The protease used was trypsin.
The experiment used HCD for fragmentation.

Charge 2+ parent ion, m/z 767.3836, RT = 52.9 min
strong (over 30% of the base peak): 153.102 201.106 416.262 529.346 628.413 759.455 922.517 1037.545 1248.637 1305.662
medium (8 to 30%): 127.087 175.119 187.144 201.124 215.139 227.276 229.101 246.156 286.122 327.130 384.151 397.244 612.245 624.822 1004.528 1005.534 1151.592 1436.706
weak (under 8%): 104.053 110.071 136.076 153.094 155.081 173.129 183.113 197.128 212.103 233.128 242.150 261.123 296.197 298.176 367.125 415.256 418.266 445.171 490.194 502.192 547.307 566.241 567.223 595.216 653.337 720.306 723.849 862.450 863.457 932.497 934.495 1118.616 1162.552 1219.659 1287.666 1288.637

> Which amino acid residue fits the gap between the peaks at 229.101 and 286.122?
The residue matching the gap of 57.021 is glycine (G), residue mass 57.021.

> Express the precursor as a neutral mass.
Neutral mass = 2 × (m/z − 1.00728) = 1532.753 Da.

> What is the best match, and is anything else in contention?
1. PMGPNDYMVIGLAR - 0.99

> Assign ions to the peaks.
y12 (1305.66); y8 (922.52); y7 (759.46); a2 (201.11); y9 (1037.55); y5 (529.35); y6 (628.41); y4 (416.26); y11 (1248.64); y13 (1436.71); y10 (1151.59); b3 (286.12); b2 (229.10); y1 (175.12); y11++ (624.82); GPND internal (384.15); GP-CO internal (127.09); PND internal (327.13); b6 (612.25); y2 (246.16); PN internal (212.10); GP internal (155.08); PNDY internal (490.19); y12++ (653.34); Imm-Y (136.08); Imm-M (104.05); GLA internal (242.15); b6-NH3 (595.22); PNDYMV internal (720.31); y12-NH3 (1288.64)